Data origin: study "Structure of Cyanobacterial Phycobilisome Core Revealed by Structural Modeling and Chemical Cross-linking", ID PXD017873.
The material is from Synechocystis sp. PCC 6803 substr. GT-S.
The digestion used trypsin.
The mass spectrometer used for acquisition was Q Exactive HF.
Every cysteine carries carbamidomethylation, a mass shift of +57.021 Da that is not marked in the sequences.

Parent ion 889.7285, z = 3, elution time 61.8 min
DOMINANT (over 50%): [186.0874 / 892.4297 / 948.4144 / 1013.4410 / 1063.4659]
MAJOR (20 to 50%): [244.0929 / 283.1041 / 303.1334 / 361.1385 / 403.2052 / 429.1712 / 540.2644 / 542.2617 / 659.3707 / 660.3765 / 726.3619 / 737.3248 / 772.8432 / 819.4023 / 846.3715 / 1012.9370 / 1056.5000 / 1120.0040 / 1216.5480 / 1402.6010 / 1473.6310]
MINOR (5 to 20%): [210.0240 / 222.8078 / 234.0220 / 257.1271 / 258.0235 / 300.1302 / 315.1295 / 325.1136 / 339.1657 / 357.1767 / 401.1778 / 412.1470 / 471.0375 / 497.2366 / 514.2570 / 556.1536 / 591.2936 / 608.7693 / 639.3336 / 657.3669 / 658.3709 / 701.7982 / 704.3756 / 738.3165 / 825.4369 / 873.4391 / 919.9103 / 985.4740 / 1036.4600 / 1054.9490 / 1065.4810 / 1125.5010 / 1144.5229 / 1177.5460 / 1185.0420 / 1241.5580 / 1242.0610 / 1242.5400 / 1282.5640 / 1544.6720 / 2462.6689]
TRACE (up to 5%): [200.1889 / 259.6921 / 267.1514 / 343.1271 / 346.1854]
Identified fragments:
- 186.09: b2
- 244.09: internal NE
- 283.10: b3-NH3
- 300.13: b3
- 315.13: internal ANE
- 339.17: internal NEL-H2O
- 346.19: y3
- 357.18: internal NEL
- 401.18: a4
- 403.21: y4
- 412.15: b4-NH3
- 429.17: b4
- 540.26: y5
- 542.26: b5
- 608.77: y11++
- 639.33: y6
- 701.80: y13++
- 726.36: y7
- 737.32: y14++
- 772.84: y15++
- 825.44: y8
- 846.37: y16++
- 919.91: y17++
- 948.41: y18++
- 985.47: y9
- 1012.94: y19++
- 1013.44: y19++ isotope
- 1054.95: y20-NH3++
- 1056.50: y10
- 1063.47: y20++
- 1120.00: y21++
- 1216.55: y11
- 1241.56: y23++
- 1242.06: y23++ isotope
- 1402.60: y13
- 1473.63: y14
- 1544.67: y15
What it could be:
1. NANELTEGFFAAGECACVSVHGGNR [99%]
Modifications: only the fixed ones
Calculated mass: 2666.1602 Da
Precursor mass error: +1.3 ppm
Share of listed intensity explained: 65%
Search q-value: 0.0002
Protein's organism: Synechocystis sp.
Order taken from the database: N1-A2, G13-E14, G23-R25